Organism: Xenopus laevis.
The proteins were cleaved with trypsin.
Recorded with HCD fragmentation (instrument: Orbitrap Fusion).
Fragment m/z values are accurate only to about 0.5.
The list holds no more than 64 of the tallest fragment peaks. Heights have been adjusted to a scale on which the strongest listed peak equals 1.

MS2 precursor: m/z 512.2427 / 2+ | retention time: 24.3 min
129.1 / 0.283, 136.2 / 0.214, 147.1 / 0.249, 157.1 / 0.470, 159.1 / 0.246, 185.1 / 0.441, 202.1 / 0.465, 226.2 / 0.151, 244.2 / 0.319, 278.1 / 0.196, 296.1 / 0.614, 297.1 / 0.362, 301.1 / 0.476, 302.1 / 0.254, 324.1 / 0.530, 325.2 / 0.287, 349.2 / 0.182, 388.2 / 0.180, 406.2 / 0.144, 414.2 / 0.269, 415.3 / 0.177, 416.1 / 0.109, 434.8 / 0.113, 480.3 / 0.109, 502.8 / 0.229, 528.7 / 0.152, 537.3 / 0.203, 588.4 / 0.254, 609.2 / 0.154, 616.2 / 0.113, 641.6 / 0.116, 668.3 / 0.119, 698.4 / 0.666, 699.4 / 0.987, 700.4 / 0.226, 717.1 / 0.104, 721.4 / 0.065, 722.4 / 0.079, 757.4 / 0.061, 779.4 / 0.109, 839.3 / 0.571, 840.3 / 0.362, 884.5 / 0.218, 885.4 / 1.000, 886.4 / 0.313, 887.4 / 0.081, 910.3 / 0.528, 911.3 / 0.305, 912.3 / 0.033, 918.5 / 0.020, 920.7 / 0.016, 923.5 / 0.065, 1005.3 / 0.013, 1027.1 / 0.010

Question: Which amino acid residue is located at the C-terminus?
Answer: That is lysine (K).

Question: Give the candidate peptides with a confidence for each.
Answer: IAGNMGMAMK (prob. 0.99)

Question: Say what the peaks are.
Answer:
y8: 839.3
y9: 910.3
a2: 157.1
b2: 185.1
y8 isotope: 840.3
y9 isotope: 911.3
y1-H2O: 129.1
y1: 147.1
y5: 537.3
y2: 278.1
y3: 349.2
y6: 668.3
y4: 480.3

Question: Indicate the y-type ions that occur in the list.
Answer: y1, y2, y3, y4, y5, y6, y8 and y9.

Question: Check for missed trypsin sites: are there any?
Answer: Zero missed sites.

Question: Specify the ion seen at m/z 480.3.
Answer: The signal at m/z 480.3 corresponds to y4, namely the last 4 residues (MAMK), charge 1+.

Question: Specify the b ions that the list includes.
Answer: b2.